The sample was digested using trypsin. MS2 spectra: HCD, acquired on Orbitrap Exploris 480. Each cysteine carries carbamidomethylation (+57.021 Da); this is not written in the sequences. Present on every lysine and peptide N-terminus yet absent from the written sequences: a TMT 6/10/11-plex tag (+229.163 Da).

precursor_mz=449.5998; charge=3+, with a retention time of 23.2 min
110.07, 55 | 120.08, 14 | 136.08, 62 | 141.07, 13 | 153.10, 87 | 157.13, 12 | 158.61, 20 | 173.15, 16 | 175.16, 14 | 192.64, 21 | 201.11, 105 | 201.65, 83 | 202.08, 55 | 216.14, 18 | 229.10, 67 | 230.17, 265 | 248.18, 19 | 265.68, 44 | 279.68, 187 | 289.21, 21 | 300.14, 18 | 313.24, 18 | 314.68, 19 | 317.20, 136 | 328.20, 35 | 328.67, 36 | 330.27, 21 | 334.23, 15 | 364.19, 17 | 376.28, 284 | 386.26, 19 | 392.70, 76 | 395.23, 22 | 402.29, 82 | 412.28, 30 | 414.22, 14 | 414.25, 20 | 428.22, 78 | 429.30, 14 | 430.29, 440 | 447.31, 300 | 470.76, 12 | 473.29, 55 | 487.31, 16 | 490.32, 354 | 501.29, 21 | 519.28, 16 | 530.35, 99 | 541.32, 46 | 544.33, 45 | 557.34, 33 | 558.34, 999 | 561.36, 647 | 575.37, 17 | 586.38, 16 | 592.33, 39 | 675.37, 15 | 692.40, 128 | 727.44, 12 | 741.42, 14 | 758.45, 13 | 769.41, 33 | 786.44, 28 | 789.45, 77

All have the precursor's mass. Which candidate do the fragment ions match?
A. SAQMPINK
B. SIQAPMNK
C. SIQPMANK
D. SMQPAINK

C fits best. Looking at matched b and y ions, we get 3 for A, 7 for B, 10 for C and 3 for D.

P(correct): 99%
Marked peaks:
201.11,internal PM-CO
229.10,internal PM
230.17,cleaved tag
289.21,a1+
300.14,internal PMA
317.20,b1+
376.28,y1+
395.23,y5++
402.29,a2+
412.28,b2-H2O+
430.29,b2+
473.29,y2-NH3+
490.32,y2+
530.35,a3+
541.32,b3-NH3+
544.33,y3-NH3+
558.34,b3+
561.36,y3+
675.37,y4-NH3+
692.40,y4+
758.45,a5+
769.41,b5-NH3+
786.44,b5+
789.45,y5+